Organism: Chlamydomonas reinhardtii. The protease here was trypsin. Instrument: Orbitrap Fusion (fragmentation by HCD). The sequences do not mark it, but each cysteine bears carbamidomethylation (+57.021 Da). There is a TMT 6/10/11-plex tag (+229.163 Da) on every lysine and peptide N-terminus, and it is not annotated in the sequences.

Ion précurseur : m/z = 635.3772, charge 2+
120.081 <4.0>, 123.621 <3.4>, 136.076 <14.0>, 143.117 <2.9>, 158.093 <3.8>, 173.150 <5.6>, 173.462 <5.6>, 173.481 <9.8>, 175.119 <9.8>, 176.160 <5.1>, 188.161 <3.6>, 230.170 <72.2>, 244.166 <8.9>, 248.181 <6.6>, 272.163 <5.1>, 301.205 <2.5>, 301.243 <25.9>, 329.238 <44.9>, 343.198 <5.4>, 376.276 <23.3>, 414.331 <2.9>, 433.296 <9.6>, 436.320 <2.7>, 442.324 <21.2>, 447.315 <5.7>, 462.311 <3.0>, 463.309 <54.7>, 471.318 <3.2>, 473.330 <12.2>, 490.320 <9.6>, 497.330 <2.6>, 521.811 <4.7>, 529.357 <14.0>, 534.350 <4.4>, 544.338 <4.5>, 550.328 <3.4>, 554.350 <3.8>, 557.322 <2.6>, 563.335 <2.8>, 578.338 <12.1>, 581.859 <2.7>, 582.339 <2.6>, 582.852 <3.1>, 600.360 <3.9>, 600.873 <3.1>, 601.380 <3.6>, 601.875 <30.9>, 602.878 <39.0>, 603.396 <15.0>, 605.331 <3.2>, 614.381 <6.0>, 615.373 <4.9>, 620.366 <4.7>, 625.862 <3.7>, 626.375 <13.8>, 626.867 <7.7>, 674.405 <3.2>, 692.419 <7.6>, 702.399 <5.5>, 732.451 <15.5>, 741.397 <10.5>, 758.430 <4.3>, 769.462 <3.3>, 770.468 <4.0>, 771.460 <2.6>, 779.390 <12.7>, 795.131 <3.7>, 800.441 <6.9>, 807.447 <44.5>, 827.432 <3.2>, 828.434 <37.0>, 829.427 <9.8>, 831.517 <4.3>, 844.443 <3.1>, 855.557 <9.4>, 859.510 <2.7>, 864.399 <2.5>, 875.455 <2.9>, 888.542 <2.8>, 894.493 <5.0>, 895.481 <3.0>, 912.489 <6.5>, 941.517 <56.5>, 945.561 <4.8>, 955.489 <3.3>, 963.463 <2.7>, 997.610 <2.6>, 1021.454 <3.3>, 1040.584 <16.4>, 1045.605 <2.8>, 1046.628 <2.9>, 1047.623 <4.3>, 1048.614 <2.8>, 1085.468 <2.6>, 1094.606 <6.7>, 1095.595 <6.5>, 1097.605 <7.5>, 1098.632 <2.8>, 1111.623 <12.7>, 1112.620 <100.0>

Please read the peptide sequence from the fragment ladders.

The precursor sits at m/z 635.3772 with charge 2+, so the neutral mass is 1268.740 Da.

Start at 19.018 (water plus a proton) and follow the y series from the C-terminus:
y1 376.276: +357.258 = K(+229.16)
y2 463.309: +87.033 = S
y3 578.338: +115.029 = D
y4 741.397: +163.059 = Y
y5 828.434: +87.037 = S
y6 941.517: +113.083 = L/I
Difference between MH+ and the last y ion: 328.23 = V with the terminal +229.16

b fragments, read from the N-terminus, starting with one proton (1.007):
b1 329.238: +328.231 = V with the terminal +229.16
b2 442.324: +113.086 = L/I
b3 529.357: +87.033 = S
b4 692.419: +163.062 = Y
b5 807.447: +115.028 = D
Mass difference, last b ion to MH+ minus H2O: 444.29 = perhaps K(+229.16) + S (order unknown)

Matched to VLSYDSK, 1268.738 Da calc. The ladders do not distinguish L from I.

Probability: 99%
Assignments: y1 (376.276), y2 (463.309), y3 (578.338), y4 (741.397), y5 (828.434), y6 (941.517), b1 (329.238), b2 (442.324), b3 (529.357), b4 (692.419), b5 (807.447), b4-H2O (674.405), a1 (301.243), a2 (414.331), prec-H2O++ (626.375), prec-NH3++ (626.867), imm Y (136.076), intact tag (230.170)